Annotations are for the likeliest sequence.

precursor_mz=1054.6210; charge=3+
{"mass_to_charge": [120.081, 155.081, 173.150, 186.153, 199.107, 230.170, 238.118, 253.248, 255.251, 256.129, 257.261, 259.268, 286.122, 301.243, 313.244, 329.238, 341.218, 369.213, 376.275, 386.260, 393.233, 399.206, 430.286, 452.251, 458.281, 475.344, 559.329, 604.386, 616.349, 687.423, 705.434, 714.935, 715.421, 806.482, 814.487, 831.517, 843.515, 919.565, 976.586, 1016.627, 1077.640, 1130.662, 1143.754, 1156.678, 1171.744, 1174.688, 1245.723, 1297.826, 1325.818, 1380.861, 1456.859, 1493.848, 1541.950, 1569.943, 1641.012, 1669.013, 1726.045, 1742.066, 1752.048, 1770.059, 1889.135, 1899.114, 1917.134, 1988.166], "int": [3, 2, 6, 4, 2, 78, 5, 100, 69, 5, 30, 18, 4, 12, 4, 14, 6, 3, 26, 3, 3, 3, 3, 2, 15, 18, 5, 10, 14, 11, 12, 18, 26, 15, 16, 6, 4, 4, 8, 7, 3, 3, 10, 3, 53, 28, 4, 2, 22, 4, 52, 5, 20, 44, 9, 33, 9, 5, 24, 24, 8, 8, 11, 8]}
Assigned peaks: 376.275 -> y1, 475.344 -> y2, 604.386 -> y3, 705.434 -> y4, 806.482 -> y5, 919.565 -> y6, 976.586 -> y7, 1077.640 -> y8, 1174.688 -> y9, 1245.723 -> y10, 1493.848 -> y12, 329.238 -> b1, 458.281 -> b2, 559.329 -> b3, 616.349 -> b4, 715.421 -> b5, 814.487 -> b6, 1171.744 -> b7, 1325.818 -> b9, 1456.859 -> b10, 1569.943 -> b11, 1669.013 -> b12, 1770.059 -> b13, 1917.134 -> b14, 1988.166 -> b15, 687.423 -> y4-18, 1156.678 -> y9-18, 1752.048 -> b13-18, 1899.114 -> b14-18, 301.243 -> a1, 430.286 -> a2, 1143.754 -> a7, 1297.826 -> a9, 1541.950 -> a11, 1641.012 -> a12, 1742.066 -> a13, 1889.135 -> a14, 155.081 -> PG internal, 199.107 -> PT internal, 238.118 -> PTG-18 internal, 256.129 -> PTG internal, 286.122 -> PGM internal, 369.213 -> PTGL internal, 399.206 -> PGML internal, 120.081 -> imm F, 230.170 -> whole tag
Proposed peptides: {"(tmt)-VETGVVK(tmt)PGMLVTFAPTGLTTEVK(tmt)": "99%"}
Molecular formula: C136[13C]12H248N29[15N]3O40S | Error: +0.7 ppm | Explained intensity: 70%

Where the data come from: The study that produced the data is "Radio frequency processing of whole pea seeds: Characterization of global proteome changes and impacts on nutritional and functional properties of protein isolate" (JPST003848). The specimen is from Lathyrus oleraceus subsp. oleraceus. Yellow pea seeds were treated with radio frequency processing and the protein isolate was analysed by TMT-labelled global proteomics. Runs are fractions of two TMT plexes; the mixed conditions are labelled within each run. Experimental condition: material: seed protein isolate. The peptides result from digestion with trypsin. Instrument = Q Exactive.